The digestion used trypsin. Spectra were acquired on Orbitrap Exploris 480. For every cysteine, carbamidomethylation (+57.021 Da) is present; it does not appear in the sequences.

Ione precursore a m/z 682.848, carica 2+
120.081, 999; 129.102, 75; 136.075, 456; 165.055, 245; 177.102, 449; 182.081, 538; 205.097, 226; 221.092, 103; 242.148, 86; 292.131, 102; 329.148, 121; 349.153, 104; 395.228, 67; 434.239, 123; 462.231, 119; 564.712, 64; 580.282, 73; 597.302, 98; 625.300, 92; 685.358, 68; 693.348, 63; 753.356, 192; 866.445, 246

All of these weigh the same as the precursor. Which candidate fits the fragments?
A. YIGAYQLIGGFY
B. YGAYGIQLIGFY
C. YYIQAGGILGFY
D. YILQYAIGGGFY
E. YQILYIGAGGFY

B fits best. Matching b and y ions: 2 for A, 7 for B, 4 for C, 2 for D and 3 for E.

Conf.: 0.99
Peaks accounted for: imm F = 120.081, imm Y = 136.075, int GF-CO = 177.102, y(1) = 182.081, int GF = 205.097, b(2) = 221.092, int IQ = 242.148, b(3) = 292.131, y(2) = 329.148, int GAYG = 349.153, int YGIQ = 462.231, a(6) = 597.302, b(6) = 625.300, b(7) = 753.356, b(8) = 866.445